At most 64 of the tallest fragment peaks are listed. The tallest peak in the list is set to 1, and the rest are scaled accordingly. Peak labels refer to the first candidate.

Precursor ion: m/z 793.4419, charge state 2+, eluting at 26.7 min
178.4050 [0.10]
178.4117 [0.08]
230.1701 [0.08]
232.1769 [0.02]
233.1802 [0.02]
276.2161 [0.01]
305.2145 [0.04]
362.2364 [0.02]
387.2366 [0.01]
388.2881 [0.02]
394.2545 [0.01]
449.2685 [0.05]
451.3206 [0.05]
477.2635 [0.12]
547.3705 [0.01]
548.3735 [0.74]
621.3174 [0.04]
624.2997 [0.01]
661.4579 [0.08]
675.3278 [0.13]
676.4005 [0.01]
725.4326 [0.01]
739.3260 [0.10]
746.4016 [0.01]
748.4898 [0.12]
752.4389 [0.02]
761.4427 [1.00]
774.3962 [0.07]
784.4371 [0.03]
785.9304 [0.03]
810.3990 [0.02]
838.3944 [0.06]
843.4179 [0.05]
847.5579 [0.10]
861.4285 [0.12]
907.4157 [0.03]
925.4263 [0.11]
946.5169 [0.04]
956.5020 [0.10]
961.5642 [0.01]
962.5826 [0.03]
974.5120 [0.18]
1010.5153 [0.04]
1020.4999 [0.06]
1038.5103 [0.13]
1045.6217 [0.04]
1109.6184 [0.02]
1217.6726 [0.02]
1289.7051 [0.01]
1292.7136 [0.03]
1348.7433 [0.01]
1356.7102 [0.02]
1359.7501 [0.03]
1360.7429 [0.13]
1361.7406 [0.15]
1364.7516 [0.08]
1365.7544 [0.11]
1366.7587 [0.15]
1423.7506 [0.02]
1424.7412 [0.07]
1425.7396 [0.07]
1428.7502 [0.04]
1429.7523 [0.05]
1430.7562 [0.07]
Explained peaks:
mz,ion
451.3206,y1
548.3735,y2
661.4579,y3
748.4898,y4
847.5579,y5
962.5826,y6
1109.6184,y7
362.2364,b1
477.2635,b2
624.2997,b3
739.3260,b4
838.3944,b5
925.4263,b6
1038.5103,b7
1045.6217,y7-CH4SO
675.3278,b4-CH4SO
774.3962,b5-CH4SO
861.4285,b6-CH4SO
907.4157,b6-H2O
974.5120,b7-CH4SO
1020.4999,b7-H2O
449.2685,a2
810.3990,a5
1010.5153,a7
761.4427,precursor-CH4SO^2
784.4371,precursor-H2O^2
305.2145,cleaved tag
ID: (tmtpro)-GDM(ox)DVSLPK(tmtpro)
Estimated probability: 99%
Calculated mass: 1584.8678 Da
Explained intensity: 66%
Bond coverage: 8 of 8
Protein match: Neuroblast differentiation-associated protein AHNAK (AHNAK, Q09666)
Protein's organism: Homo sapiens
Measured neutral mass: 1584.869 Da

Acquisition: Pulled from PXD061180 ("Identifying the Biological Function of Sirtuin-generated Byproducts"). Sample from Homo sapiens. Proteolytic enzyme: trypsin. Acquired on Orbitrap Fusion Lumos with HCD.